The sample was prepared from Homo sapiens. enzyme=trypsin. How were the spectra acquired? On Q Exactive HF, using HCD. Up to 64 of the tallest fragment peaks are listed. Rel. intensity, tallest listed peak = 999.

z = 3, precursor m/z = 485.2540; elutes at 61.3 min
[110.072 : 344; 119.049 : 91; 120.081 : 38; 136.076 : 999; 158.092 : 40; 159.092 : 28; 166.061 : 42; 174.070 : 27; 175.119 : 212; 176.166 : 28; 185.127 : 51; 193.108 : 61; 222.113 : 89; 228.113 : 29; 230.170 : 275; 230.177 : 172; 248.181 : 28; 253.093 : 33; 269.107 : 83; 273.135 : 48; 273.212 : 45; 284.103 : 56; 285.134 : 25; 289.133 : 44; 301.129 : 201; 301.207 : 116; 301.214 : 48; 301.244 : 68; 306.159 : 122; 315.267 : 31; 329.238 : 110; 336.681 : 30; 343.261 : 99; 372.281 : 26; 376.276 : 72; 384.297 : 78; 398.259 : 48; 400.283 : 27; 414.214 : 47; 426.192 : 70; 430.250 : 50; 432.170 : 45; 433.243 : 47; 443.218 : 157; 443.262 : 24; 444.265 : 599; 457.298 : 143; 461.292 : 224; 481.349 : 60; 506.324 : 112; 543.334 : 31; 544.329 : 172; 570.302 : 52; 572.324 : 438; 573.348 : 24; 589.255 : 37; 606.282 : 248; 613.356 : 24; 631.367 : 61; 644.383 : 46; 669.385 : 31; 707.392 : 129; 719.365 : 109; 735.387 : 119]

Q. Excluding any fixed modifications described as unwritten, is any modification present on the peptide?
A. Yes (a TMT 6/10/11-plex tag on the N-terminus).

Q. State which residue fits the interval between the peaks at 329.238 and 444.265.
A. Subtraction gives 115.027, which matches the residue mass of aspartate (D) (115.027).

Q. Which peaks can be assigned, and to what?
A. 175.12 -> y1 +R | 306.16 -> y2 +M | 443.22 -> y3 +H | 222.11 -> y3++ | 606.28 -> y4 +Y | 719.37 -> y5 +L | 329.24 -> b1 +[TMT6plex]-V | 444.27 -> b2 +D | 572.32 -> b3 +Q | 735.39 -> b4 +Y | 158.09 -> y1-NH3 | 289.13 -> y2-NH3 | 426.19 -> y3-NH3 | 589.26 -> y4-NH3 | 301.24 -> a1 | 544.33 -> a3 | 707.39 -> a4 | 269.11 -> int. HM | 273.14 -> int. YH-CO | 301.13 -> int. YH | 414.21 -> int. LYH | 432.17 -> int. YHM | 110.07 -> immonium H | 136.08 -> immonium Y | 230.17 -> whole tag

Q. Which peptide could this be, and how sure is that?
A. [TMT6plex]-VDQYLYHMR
Probability correct: 0.99

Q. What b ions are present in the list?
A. b1, b2, b3 and b4.

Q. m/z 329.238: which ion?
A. m/z 329.238, ion b1, the first residue (V), charge 1+.

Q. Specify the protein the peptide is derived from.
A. Hexokinase-2 (HK2, P52789), residues 22 to 30.

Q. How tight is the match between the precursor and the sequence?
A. Since the calculated m/z is 485.2535, the error works out to +1.0 ppm.